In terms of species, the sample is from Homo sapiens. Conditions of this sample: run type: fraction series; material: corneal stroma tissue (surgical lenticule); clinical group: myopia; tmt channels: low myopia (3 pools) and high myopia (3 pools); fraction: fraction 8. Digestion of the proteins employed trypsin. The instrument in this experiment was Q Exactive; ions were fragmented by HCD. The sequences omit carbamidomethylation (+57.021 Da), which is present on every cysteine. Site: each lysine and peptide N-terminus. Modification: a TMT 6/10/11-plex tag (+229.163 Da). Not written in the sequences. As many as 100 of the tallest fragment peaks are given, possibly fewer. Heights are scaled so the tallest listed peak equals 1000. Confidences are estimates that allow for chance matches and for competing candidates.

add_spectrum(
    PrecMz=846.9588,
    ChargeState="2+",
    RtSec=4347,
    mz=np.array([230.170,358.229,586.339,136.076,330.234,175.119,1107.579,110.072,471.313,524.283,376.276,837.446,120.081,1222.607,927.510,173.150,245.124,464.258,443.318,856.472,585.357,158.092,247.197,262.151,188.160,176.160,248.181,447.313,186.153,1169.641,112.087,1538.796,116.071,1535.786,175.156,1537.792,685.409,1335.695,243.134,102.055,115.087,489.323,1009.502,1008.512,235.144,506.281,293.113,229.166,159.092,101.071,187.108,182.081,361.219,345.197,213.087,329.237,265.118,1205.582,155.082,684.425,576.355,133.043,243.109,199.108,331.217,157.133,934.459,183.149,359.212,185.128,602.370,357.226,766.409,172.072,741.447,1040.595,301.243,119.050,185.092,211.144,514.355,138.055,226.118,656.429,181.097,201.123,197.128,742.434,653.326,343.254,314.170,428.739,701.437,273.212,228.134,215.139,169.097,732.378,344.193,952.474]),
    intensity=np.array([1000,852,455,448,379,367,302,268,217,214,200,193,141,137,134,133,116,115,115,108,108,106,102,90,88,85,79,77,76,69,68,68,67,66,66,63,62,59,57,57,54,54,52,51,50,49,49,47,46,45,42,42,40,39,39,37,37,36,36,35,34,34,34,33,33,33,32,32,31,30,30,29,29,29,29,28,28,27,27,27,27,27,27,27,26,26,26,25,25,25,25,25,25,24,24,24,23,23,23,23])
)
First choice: QIN[Deamidated]VGNALEYVSR
How sure: very strong
Mods: deamidation on N3 | Chemical formula: C71[13C]4H122N19[15N]O24 | Monoisotopic mass: 1691.9045 Da | Intensity explained: 67% | Backbone bonds with an ion: 12 of 12 | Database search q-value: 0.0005 | Protein: Collagen alpha-3(VI) chain (COL6A3, P12111) | Residues: 1309-1321 | Order taken from the database: none
Assignments: imm(Q) 101.07, imm(E) 102.06, imm(R-NH3) 112.09, imm(Y) 136.08, AL-CO internal 157.13, y(1)-NH3 158.09, VS-H2O internal 169.10, GN internal 172.07, y(1) 175.12, AL internal 185.13, VS internal 187.11, LE-CO internal 215.14, tag ion 230.17, GNA internal 243.11, LE internal 243.13, y(2)-NH3 245.12, y(2) 262.15, EY-CO internal 265.12, EY internal 293.11, ALE internal 314.17, a(1) 330.23, y(3)-NH3 344.19, b(1) 358.23, y(3) 361.22, a(2) 443.32, b(2) 471.31, y(4) 524.28, b(3) 586.34, y(5) 653.33, b(4) 685.41, b(5) 742.43, y(6) 766.41, y(7) 837.45, b(6) 856.47, b(7) 927.51, y(8)-NH3 934.46, y(9) 1008.51, b(8) 1040.60, y(10) 1107.58, b(9) 1169.64, y(11)-NH3 1205.58, y(11) 1222.61, y(12) 1335.70